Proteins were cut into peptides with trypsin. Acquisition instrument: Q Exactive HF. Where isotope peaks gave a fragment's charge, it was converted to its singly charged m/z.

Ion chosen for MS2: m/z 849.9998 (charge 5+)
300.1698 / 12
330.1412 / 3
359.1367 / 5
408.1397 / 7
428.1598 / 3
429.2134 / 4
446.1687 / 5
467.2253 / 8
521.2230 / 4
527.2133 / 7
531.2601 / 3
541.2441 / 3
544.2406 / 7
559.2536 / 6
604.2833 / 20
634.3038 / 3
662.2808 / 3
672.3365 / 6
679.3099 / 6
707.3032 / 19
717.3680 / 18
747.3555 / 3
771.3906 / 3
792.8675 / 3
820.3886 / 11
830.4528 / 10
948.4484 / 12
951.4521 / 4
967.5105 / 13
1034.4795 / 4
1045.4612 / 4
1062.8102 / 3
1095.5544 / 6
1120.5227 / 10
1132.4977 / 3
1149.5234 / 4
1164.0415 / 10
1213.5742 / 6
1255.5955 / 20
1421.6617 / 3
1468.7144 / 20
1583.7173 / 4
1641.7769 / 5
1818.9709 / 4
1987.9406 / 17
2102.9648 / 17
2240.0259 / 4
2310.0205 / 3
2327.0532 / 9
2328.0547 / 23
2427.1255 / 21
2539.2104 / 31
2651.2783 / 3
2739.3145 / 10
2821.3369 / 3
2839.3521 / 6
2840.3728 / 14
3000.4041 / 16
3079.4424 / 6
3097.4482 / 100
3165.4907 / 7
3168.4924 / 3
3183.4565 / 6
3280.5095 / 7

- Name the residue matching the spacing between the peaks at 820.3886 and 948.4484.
  A difference of 128.0598 is observed; it matches glutamine (Q), residue mass 128.0586.

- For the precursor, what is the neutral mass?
  4244.963 Da, the result of (m/z minus 1.00728) times 5.

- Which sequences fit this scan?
  WLEDYLQNSPC[Carbamidomethyl]TSIIVSHDSGFLDNVC[Carbamidomethyl]QHIIHYER
P(correct): 0.99

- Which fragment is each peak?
  y3 at 467.2253; y4 at 604.2833; y5 at 717.3680; y6 at 830.4528; y7 at 967.5105; y8 at 1095.5544; y9 at 1255.5955; y11 at 1468.7144; y12 at 1583.7173; y15^3+ at 634.3038; y16 at 1987.9406; y17 at 2102.9648; y18 at 2240.0259; y18^2+ at 1120.5227; y18^3+ at 747.3555; y19 at 2327.0532; y19^2+ at 1164.0415; y20^2+ at 1213.5742; y21 at 2539.2104; y23 at 2739.3145; y24 at 2840.3728; y25 at 3000.4041; y26 at 3097.4482; b2 at 300.1698; b3 at 429.2134; b4 at 544.2406; b5 at 707.3032; b6 at 820.3886; b7 at 948.4484; b9 at 1149.5234; y19-17 at 2310.0205; y26-18 at 3079.4424; y28-18 at 3280.5095; b8-17 at 1045.4612; b9-17 at 1132.4977; b20-18 at 2328.0547; a5 at 679.3099; QNS internal at 330.1412; PC[Carbamidomethyl]T internal at 359.1367; EDY internal at 408.1397; SPC[Carbamidomethyl]T internal at 446.1687; LEDY internal at 521.2230; PC[Carbamidomethyl]TSI internal at 559.2536; PC[Carbamidomethyl]TSII internal at 672.3365

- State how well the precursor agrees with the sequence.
  Against the calculated m/z of 850.0010, the error is -1.4 ppm.

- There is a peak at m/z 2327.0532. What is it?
  The peak at m/z 2327.0532 is assigned to y19, which represents the last 19 residues (SHDSGFLDNVCQHIIHYER), charge 1+.